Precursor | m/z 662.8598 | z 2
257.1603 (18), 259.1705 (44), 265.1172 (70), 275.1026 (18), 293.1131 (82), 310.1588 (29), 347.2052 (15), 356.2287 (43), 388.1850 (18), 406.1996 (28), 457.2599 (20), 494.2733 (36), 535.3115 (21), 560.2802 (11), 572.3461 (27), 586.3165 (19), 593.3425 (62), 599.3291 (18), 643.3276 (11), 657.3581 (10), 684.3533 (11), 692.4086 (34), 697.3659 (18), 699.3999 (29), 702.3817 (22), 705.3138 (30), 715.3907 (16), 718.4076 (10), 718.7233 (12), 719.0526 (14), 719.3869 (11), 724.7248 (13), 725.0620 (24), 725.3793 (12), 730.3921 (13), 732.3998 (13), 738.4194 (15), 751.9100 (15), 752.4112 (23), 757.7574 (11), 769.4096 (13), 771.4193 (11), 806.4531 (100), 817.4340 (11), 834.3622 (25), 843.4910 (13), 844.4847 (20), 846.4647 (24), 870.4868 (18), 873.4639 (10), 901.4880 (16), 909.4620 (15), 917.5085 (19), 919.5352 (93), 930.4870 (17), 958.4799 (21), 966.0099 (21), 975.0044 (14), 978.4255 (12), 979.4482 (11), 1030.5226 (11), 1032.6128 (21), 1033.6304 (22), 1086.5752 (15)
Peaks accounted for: y7 (806.4531) | y8 (919.5352) | b2 (293.1131) | a2 (265.1172) | y5 (593.3425) | y4 (494.2733) | y6 (692.4086) | b3 (406.1996) | y9 (1032.6128) | b2-H2O (275.1026) | b3-H2O (388.1850) | y3 (347.2052) | b6 (732.3998)
Rank 1: EYILNVVFATR 0.90
Molecular formula: C62H97N15O17; Backbone bonds with an ion: 7 of 10

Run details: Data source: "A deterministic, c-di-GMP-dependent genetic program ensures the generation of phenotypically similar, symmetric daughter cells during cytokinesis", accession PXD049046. Origin (species): Myxococcus xanthus. Sample conditions: material: cells; treatment: biotin 100 µM and cephalexin 35 µg/ml; time: 4 h; medium: 1% CTT liquid medium; extract: streptavidin enrichment of biotinylated proteins, on-bead tryptic digest. Digested with trypsin. Instrument: Orbitrap Exploris 480; fragmentation: HCD.